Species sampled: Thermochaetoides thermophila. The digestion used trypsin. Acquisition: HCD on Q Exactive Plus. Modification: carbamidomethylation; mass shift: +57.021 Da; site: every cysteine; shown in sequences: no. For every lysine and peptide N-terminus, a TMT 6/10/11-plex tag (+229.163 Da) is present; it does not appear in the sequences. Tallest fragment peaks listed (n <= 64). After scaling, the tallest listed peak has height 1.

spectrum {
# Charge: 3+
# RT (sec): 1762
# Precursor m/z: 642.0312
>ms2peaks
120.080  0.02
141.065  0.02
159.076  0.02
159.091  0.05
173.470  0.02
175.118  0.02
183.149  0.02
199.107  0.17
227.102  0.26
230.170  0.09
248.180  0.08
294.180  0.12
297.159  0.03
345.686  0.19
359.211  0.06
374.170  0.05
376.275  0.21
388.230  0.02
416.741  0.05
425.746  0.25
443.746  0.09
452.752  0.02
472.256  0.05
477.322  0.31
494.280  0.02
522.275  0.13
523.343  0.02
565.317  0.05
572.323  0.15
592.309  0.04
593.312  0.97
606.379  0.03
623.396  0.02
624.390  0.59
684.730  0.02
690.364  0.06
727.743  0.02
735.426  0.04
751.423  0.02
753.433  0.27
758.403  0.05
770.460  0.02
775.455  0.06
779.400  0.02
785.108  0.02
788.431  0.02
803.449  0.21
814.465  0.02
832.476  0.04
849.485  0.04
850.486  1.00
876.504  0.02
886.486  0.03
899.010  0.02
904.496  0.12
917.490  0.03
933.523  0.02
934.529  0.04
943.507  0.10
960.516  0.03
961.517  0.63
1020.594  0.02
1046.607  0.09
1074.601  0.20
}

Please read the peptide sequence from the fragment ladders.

The precursor at m/z 642.0312 with charge 3+ has a neutral mass of 1923.072 Da.

From the C-terminus, the y series, with water plus one proton (19.018) as its origin:
y1 376.275: +357.257 = K(+229.16)
y2 477.322: +101.047 = T
y3 624.390: +147.068 = F
y4 753.433: +129.043 = E
y5 850.486: +97.053 = P
y7 1020.594: +170.108 = a gap that fits A + V, or G + L/I (order open)
The last y ion falls 903.49 short of MH+, which corresponds to an unread stretch

With a proton (1.007) as the starting point, the b ladder from the N-terminus reads:
b1 359.211: +358.204 = E with the terminal +229.16
b2 522.275: +163.064 = Y
b3 593.312: +71.037 = A
b4 690.364: +97.052 = P
b5 803.449: +113.085 = L/I
b6 904.496: +101.047 = T
b7 961.517: +57.021 = G
b8 1074.601: +113.084 = L/I

Result: EYAPITGLPEFTK, 1923.076 Da (calculated). Telling L from I takes more than these masses.

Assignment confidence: 99%
Fragment matches:
m/z 850.486: y5+
m/z 593.312: b3+
m/z 961.517: b7+
m/z 624.390: y3+
m/z 477.322: y2+
m/z 753.433: y4+
m/z 227.102: int PE
m/z 425.746: y5++
m/z 803.449: b5+
m/z 376.275: y1+
m/z 1074.601: b8+
m/z 199.107: int PE-CO
m/z 522.275: b2+
m/z 904.496: b6+
m/z 943.507: b7-H2O+
m/z 1046.607: a8+
m/z 230.170: cleaved tag
m/z 690.364: b4+
m/z 359.211: b1+
m/z 775.455: a5+
m/z 374.170: int PEF
m/z 416.741: y5-H2O++
m/z 565.317: a3+
m/z 735.426: y4-H2O+
m/z 832.476: y5-H2O+
m/z 886.486: b6-H2O+
m/z 606.379: y3-H2O+
m/z 120.080: imm(F)
m/z 1020.594: y7+
m/z 141.065: int TG-H2O
m/z 876.504: a6+
m/z 933.523: a7+
m/z 494.280: a2+
m/z 159.076: int TG